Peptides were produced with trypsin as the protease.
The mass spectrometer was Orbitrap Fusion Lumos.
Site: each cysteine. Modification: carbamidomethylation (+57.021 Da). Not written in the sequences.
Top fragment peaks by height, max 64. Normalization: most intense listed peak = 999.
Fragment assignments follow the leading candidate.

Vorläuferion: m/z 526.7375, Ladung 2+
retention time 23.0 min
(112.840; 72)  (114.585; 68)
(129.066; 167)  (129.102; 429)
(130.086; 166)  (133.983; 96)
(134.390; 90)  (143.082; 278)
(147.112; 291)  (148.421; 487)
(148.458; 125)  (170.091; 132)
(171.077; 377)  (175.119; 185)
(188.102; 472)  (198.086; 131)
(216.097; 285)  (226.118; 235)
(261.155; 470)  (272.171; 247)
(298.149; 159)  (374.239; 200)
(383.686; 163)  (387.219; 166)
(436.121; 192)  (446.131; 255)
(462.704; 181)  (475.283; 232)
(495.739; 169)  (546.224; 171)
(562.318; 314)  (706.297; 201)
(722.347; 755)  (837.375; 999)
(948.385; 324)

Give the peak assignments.
y1 = 147.112; y2 = 261.155; y3 = 374.239; y4 = 475.283; y5 = 562.318; y6 = 722.347; y7 = 837.375; b2 = 216.097; y1-H2O = 129.102; y1-NH3 = 130.086; b2-H2O = 198.086; a2 = 188.102

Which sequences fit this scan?
NTDCSTINK (99%)